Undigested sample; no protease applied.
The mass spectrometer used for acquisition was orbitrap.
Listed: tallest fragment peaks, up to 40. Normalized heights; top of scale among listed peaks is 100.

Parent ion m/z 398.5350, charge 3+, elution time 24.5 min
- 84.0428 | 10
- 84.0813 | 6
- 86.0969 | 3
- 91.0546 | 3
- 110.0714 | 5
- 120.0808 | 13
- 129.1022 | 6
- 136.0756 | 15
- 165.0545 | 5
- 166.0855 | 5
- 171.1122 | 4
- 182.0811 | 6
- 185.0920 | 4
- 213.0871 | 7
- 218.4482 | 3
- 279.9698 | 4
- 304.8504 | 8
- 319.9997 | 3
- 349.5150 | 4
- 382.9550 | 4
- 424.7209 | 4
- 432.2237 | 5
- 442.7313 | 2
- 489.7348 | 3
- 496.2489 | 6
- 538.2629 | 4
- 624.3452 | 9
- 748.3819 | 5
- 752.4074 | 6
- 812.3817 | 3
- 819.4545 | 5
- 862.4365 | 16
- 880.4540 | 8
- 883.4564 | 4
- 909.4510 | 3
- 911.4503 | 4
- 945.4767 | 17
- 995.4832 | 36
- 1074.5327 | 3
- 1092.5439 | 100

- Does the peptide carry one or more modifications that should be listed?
  No.

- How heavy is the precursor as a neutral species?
  Evaluating 3 × (m/z − 1.00728) gives 1192.583 Da.

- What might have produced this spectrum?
  * TPDQQKRSSF | 99%

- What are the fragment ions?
  84.0428 → immonium Q-NH3
84.0813 → immonium K-NH3
120.0808 → immonium F
166.0855 → y(1)
171.1122 → a(2)
185.0920 → int(PD-CO)
213.0871 → int(PD)
432.2237 → y(7)-NH3++
489.7348 → y(8)-NH3++
496.2489 → y(4)
538.2629 → y(9)-NH3++
624.3452 → y(5)
752.4074 → y(6)
862.4365 → y(7)-H2O
880.4540 → y(7)
995.4832 → y(8)
1074.5327 → y(9)-H2O
1092.5439 → y(9)

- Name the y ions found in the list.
  y1, y4, y5, y6, y7, y8 and y9.

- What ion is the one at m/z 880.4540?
  m/z 880.4540 = y(7); the last 7 residues (QQKRSSF), charge 1+.

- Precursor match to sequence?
  Using the theoretical m/z of 398.5352, one obtains an error of -0.4 ppm.